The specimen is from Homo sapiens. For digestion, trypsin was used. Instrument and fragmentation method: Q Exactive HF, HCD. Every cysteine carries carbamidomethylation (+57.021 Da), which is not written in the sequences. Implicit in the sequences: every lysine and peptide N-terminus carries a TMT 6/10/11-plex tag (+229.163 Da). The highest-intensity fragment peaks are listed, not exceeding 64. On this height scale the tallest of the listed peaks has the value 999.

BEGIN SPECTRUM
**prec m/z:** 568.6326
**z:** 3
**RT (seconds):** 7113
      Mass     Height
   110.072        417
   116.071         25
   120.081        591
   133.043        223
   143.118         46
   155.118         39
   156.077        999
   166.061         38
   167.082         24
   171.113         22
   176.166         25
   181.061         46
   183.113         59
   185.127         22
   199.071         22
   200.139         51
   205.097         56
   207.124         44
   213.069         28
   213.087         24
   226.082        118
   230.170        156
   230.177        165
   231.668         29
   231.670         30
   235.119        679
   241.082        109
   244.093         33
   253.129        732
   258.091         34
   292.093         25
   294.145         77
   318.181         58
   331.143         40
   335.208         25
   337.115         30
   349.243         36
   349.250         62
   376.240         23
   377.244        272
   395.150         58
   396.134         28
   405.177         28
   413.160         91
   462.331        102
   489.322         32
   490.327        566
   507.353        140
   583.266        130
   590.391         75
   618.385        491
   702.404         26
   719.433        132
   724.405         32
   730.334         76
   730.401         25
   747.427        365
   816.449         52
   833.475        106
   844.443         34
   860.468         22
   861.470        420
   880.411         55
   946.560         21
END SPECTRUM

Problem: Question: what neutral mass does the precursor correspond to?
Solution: 1702.876 Da, the result of (m/z minus 1.00728) times 3.

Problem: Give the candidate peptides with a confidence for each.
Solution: FIQENIFGICPH
Assignment confidence: confident, 99%

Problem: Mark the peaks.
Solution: 156.077 is y1 | 253.129 is y2 | 413.160 is y3 | 583.266 is y5 | 730.334 is y6 | 377.244 is b1 | 490.327 is b2 | 618.385 is b3 | 747.427 is b4 | 861.470 is b5 | 235.119 is y2-H2O | 395.150 is y3-H2O | 730.401 is b4-NH3 | 844.443 is b5-NH3 | 349.243 is a1 | 462.331 is a2 | 590.391 is a3 | 719.433 is a4 | 833.475 is a5 | 143.118 is GI-CO internal | 171.113 is GI internal | 205.097 is FG internal | 226.082 is EN-H2O internal | 244.093 is EN internal | 258.091 is CP internal | 318.181 is IFG internal | 331.143 is GIC internal | 110.072 is imm. H | 120.081 is imm. F | 133.043 is imm. C(cam) | 230.170 is cleaved tag

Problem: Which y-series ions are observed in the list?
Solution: y1, y2, y3, y5 and y6.

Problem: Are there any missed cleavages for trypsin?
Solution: No, none.